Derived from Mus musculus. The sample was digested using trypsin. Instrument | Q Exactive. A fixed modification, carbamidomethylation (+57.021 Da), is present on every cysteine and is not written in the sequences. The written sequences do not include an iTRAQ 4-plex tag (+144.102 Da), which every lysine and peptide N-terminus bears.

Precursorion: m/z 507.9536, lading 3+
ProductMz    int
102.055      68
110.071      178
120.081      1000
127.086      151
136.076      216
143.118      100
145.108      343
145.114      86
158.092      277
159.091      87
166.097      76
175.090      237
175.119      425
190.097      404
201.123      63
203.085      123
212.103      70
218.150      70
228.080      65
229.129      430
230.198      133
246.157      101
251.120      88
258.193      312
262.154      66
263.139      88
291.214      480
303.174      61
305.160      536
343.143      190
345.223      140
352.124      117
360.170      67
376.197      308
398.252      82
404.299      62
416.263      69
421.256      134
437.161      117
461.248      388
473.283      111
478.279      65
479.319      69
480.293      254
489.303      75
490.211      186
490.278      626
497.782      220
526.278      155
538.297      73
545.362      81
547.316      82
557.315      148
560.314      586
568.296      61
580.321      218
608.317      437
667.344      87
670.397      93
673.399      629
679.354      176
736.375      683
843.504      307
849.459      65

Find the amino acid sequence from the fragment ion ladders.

The neutral mass of the precursor (m/z 507.9536, 3+) is 1520.839 Da.

y series, read from the C-terminus, beginning at water plus a proton (19.018):
y1 175.119: +156.101 = R
y3 345.223: +170.104 = a gap that could be A + V, or G + L/I
y4 473.283: +128.060 = Q
y5 560.314: +87.031 = S
y6 673.399: +113.085 = L/I
y8 843.504: +170.105 = a gap that could be A + V, or G + L/I
Step from the last y ion to MH+: 678.34 = a stretch of undetermined residues

b series, reading in from the N-terminus, initial value a proton (1.007):
b1 246.157: +245.150 = T with the terminal +144.10
b3 461.248: +215.091 = a gap that could be N + T, or Q + S
b4 608.317: +147.069 = F
b5 679.354: +71.037 = A
b6 736.375: +57.021 = G
b7 849.459: +113.084 = L/I

Reading, N- to C-terminus: T{215.091}FAGLLSQ{170.104}R (unresolved stretches are given as masses). L = Leu or Ile.

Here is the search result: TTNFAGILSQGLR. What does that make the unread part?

TN accounts for the 215.091 gap (calc. 215.091).
GL accounts for the 170.104 gap (calc. 170.106).
Total: 1520.843 Da calculated, 1520.839 Da from the precursor.

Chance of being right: 99%
Matched peaks:
175.119  y1
345.223  y3
473.283  y4
560.314  y5
673.399  y6
843.504  y8
246.157  b1
461.248  b3
608.317  b4
679.354  b5
736.375  b6
849.459  b7
158.092  y1-NH3
580.321  a4
120.081  immonium F
145.108  whole tag